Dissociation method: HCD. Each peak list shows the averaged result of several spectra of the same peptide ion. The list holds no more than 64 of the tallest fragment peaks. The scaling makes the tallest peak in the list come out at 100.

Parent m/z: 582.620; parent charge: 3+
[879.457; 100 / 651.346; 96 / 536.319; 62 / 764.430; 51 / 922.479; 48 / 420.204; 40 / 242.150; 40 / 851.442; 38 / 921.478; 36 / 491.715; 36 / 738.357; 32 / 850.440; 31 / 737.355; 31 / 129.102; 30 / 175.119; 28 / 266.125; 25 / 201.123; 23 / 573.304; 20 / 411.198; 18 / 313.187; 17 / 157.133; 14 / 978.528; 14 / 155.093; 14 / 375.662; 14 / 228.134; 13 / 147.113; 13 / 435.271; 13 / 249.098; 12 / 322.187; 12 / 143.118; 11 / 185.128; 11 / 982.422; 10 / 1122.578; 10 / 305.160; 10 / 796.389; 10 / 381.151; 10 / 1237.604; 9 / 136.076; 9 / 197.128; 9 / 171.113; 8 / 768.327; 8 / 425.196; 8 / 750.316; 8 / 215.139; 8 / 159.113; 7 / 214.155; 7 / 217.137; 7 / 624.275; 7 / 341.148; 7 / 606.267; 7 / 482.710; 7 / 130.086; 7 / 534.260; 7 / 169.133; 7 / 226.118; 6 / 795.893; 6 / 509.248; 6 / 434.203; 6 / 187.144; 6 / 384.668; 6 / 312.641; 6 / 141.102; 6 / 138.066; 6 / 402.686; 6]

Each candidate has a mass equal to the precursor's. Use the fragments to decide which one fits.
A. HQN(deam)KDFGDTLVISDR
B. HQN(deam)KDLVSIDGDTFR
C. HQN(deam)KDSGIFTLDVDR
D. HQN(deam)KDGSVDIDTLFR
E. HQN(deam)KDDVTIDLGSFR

D. Matched ions (b and y): 8 for A, 10 for B, 11 for C, 21 for D and 9 for E.

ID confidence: very high
Annotation: 175.119: y1; 322.187: y2; 435.271: y3; 536.319: y4; 651.346: y5; 764.430: y6; 879.457: y7; 978.528: y8; 1122.578: y10; 1237.604: y11; 266.125: b2; 381.151: b3; 509.248: b4; 624.275: b5; 312.641: b5²⁺; 341.148: b6²⁺; 768.327: b7; 384.668: b7²⁺; 434.203: b8²⁺; 982.422: b9; 491.715: b9²⁺; 305.160: y2-NH3; 795.893: y14-H2O²⁺; 796.389: y14-NH3²⁺; 249.098: b2-NH3; 606.267: b5-H2O; 750.316: b7-H2O; 375.662: b7-H2O²⁺; 425.196: b8-H2O²⁺; 482.710: b9-H2O²⁺; 187.144: int(TL-CO); 197.128: int(TL-H2O); 215.139: int(TL)